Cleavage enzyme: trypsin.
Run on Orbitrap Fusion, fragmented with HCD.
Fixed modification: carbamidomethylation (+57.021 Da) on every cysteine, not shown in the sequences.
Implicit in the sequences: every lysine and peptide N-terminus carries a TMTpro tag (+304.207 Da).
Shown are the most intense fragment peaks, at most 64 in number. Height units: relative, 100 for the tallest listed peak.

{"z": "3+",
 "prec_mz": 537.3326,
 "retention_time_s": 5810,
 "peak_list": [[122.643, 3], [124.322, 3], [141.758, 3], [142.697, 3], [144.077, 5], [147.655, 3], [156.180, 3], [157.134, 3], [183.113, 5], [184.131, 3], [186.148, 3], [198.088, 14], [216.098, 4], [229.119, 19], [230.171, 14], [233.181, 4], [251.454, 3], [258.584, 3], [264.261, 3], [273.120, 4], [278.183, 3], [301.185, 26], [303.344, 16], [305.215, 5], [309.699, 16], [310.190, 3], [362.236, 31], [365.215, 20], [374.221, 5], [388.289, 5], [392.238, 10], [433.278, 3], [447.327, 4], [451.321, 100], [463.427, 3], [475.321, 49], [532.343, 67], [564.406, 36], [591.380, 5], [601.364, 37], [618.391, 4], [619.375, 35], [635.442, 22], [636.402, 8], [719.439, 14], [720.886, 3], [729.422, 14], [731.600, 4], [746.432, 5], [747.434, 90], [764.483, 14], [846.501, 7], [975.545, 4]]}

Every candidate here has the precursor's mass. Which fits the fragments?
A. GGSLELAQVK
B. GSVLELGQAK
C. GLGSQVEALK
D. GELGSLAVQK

C, sequence GLGSQVEALK. b and y ion matches: 3 for A, 2 for B, 11 for C and 2 for D.

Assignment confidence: confident
Marked peaks: 198.088 [int(SQ-H2O)], 216.098 [int(SQ)], 229.119 [int(VE)], 273.120 [int(GSQ)], 305.215 [whole tag], 362.236 [b1], 447.327 [a2], 451.321 [y1], 475.321 [b2], 532.343 [b3], 564.406 [y2], 591.380 [a4], 601.364 [b4-H2O], 619.375 [b4], 635.442 [y3], 719.439 [a5], 729.422 [b5-H2O], 747.434 [b5], 764.483 [y4], 846.501 [b6], 975.545 [b7]